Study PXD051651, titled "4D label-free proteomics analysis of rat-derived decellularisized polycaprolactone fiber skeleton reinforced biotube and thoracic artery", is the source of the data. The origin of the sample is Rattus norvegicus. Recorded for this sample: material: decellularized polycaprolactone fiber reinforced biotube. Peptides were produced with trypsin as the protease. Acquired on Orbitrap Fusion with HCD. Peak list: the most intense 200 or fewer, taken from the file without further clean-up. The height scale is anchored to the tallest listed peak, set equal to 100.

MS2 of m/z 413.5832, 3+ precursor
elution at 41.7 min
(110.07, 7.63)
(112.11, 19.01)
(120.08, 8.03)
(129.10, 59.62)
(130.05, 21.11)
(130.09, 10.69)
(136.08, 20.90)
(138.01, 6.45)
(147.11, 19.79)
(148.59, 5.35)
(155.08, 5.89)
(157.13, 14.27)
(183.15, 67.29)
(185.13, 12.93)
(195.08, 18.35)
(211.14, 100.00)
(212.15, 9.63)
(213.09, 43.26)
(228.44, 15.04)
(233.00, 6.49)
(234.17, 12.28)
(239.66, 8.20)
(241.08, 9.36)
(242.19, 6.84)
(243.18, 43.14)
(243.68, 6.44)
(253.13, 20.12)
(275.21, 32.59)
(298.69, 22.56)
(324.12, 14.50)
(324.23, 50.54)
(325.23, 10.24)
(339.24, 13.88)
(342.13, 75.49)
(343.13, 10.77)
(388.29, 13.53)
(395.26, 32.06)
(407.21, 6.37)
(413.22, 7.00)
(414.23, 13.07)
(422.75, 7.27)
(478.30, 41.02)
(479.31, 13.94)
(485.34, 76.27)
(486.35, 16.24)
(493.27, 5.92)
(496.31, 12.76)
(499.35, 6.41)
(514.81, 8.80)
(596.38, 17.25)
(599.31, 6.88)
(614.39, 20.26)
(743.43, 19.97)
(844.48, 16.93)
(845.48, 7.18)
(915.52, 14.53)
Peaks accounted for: 147.11 [y1]; 275.21 [y2]; 388.29 [y3]; 485.34 [y4]; 243.18 [y4 2+]; 614.39 [y5]; 743.43 [y6]; 844.48 [y7]; 422.75 [y7 2+]; 915.52 [y8]; 514.81 [y9 2+]; 211.14 [b2]; 324.23 [b3]; 395.26 [b4]; 496.31 [b5]; 129.10 [y1-H2O]; 130.09 [y1-NH3]; 596.38 [y5-H2O]; 298.69 [y5-H2O 2+]; 478.30 [b5-H2O]; 112.11 [a1]; 183.15 [a2]; 157.13 [internal AL-CO]; 185.13 [internal AL]; 242.19 [internal IK]; 339.24 [internal PIK]; 212.15 [b2 iso1]; 243.68 [y4 2+ iso1]; 479.31 [b5-H2O iso1]; 486.35 [y4 iso1]; 845.48 [y7 iso1]
Sequence: [Delta:H(2)C(2)]-LALATEEPIKK
Confidence in the match: high, 90%
Also possible: none
Mods: an acetaldehyde adduct on the N-terminus
Mass error: -0.3 ppm
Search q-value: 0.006
Measured neutral mass: 1237.728 Da
Order not shown by the fragments: L1-A2